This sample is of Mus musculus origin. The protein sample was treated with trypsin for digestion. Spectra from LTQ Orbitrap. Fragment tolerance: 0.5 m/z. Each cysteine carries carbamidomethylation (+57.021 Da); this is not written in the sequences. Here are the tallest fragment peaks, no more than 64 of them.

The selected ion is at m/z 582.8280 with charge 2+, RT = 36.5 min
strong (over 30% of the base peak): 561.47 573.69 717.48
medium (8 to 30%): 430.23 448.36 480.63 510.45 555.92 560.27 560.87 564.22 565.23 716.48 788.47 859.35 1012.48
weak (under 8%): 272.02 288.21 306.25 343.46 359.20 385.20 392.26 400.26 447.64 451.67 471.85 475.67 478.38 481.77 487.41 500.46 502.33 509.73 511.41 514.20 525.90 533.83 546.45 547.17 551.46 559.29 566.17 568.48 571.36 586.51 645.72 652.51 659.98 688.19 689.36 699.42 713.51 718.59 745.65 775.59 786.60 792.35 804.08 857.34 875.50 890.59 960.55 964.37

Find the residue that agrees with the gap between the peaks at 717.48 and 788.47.
The distance between the peaks is 70.99, which fits the residue mass of alanine (A), 71.04.

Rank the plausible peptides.
#1 GFTAAGVLSAHK(+6.02) - 0.99

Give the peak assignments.
precursor-H2O 2+ 573.69; y7 717.48; y5 561.47; y8 788.47; y4 or b5 448.36; b5-H2O or y4-H2O 430.23; b11 1012.48; y9 859.35; b3-H2O 288.21; b3 306.25; b7-H2O 586.51; b6-H2O 487.41; y7 iso1 718.59; b9-H2O 786.60; y10 960.55; b10 875.50

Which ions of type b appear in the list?
b3, b10 and b11.

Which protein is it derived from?
Pyrroline-5-carboxylate reductase 2 (Pycr2, Q922Q4), residues 18 to 29.

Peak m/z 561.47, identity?
It is y5 at m/z 561.47: the last 5 residues (LSAHK), charge 1+.